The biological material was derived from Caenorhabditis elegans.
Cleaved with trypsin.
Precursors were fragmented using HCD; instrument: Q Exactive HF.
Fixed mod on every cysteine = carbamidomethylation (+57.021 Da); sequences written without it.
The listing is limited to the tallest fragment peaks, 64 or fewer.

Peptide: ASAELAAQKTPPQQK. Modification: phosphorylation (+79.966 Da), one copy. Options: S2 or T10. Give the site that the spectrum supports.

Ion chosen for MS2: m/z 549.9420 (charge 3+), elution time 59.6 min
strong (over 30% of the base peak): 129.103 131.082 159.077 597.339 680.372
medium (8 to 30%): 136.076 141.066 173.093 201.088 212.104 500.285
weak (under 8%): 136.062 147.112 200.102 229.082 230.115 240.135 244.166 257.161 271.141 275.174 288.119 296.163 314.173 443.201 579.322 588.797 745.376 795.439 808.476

The peptide is ASAELAAQKT(+79.97)PPQQK, with the modification on T10. What is seen for b_2 at 159.077, y_10++ at 588.797 and y_13++ at 745.376 fits T10 and does not fit S2.

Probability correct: 99%
Labelled peaks:
y_5: 597.339
b_2: 159.077
a_2: 131.082
y_1-H2O: 129.103
y_6-H3PO4: 680.372
b_3-H2O: 212.104
internal AE: 201.088
internal AE-CO: 173.093
y_4: 500.285
b_2-H2O: 141.066
internal SAE: 288.119
y_13++: 745.376
y_2-H2O: 257.161
internal AQ: 200.102
y_7-H3PO4: 808.476
y_1: 147.112
y_2: 275.174
y_10++: 588.797
b_3: 230.115
internal AEL-H2O: 296.163
internal AAQ: 271.141
internal AEL: 314.173